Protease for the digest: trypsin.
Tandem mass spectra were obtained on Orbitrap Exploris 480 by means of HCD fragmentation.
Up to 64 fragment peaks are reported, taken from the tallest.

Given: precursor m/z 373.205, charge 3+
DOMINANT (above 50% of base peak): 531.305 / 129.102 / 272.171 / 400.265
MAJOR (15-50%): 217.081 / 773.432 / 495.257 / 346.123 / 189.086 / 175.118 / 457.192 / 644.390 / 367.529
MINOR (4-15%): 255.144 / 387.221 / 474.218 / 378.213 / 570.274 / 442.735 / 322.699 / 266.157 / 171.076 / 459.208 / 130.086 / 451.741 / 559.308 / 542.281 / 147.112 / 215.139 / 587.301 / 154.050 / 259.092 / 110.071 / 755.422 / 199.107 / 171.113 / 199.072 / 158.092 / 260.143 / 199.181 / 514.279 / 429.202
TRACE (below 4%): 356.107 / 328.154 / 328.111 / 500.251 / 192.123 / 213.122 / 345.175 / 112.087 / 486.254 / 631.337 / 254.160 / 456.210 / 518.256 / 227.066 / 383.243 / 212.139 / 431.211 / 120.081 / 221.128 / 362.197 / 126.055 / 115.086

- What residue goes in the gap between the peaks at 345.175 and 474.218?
  The difference is 129.043, which corresponds to glutamate (E), residue mass 129.043.

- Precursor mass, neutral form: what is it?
  That works out to 1116.593 Da: (m/z − 1.00728) × 3.

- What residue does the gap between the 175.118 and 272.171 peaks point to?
  Subtraction gives 97.053, which matches the residue mass of proline (P) (97.053).

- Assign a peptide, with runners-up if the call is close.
  KSEEIMKPR
Confidence: confident, 99%

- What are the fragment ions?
  immonium R-17 112.09, y1-17 158.09, y1 175.12, internal-SE-28 189.09, y3-17^2+ 192.12, internal-SE-18 199.07, b2-17 199.11, internal-SE 217.08, y2-18 254.16, y2-17 255.14, internal-EE 259.09, internal-MK 260.14, y4^2+ 266.16, y2 272.17, y5^2+ 322.70, internal-SEE-18 328.11, b3 345.18, internal-SEE 346.12, precursor-17^3+ 367.53, y6-18^2+ 378.21, y3-17 383.24, y6^2+ 387.22, y3 400.27, y7-18^2+ 442.74, y7^2+ 451.74, b4-18 456.21, b4-17 457.19, internal-SEEI 459.21, b4 474.22, y8-18^2+ 486.25, y8^2+ 495.26, y4-17 514.28, y4 531.31, precursor^2+ 559.31, b5-17 570.27, b5 587.30, y5 644.39, y6-18 755.42, y6 773.43

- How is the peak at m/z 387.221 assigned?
  Peak at m/z 387.221, assigned y6^2+: the last 6 residues (EIMKPR), charge 2+.